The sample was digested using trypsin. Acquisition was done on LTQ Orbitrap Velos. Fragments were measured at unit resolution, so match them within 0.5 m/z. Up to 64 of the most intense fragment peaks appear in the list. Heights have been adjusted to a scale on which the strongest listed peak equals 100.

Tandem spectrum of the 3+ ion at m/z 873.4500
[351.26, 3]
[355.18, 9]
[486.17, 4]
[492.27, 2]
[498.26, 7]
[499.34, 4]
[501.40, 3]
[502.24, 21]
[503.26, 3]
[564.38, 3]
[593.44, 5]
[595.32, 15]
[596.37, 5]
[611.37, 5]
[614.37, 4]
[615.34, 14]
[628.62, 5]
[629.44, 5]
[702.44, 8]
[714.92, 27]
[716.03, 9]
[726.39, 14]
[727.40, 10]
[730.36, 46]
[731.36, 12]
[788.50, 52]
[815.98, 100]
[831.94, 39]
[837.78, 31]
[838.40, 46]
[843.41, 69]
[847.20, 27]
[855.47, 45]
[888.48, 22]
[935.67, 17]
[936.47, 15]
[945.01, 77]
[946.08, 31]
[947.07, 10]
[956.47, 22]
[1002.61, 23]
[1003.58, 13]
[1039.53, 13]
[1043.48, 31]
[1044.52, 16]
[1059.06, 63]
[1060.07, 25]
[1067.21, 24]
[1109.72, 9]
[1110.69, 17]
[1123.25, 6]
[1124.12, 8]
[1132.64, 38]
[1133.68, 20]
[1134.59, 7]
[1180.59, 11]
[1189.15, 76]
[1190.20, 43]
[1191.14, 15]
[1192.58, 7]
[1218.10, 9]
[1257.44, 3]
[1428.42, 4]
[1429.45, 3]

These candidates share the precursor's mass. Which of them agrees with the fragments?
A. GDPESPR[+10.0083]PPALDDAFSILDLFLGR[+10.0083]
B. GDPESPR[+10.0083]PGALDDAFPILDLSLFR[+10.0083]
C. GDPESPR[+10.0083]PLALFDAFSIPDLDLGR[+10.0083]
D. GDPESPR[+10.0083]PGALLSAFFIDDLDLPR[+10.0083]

A. Matched ions (b and y): 25 for A, 6 for B, 10 for C and 5 for D.

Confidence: 0.99
Annotation:
355.18,y3+
486.17,b5+
502.24,y4+
503.26,y4+ M+1
564.38,b11++
615.34,y5+
714.92,b14++
730.36,y6+
731.36,y6+ M+1
788.50,b15++
815.98,y22+++
831.94,b16++
838.40,y15++
843.41,y7+
888.48,b17++
935.67,y17++
945.01,b18++
956.47,y8+
1002.61,b19++
1043.48,y9+
1044.52,y9+ M+1
1059.06,b20++
1067.21,y19++
1110.69,y20++
1132.64,b21++
1180.59,b22-NH3++ or b22-H2O++
1189.15,b22++
1218.10,b23++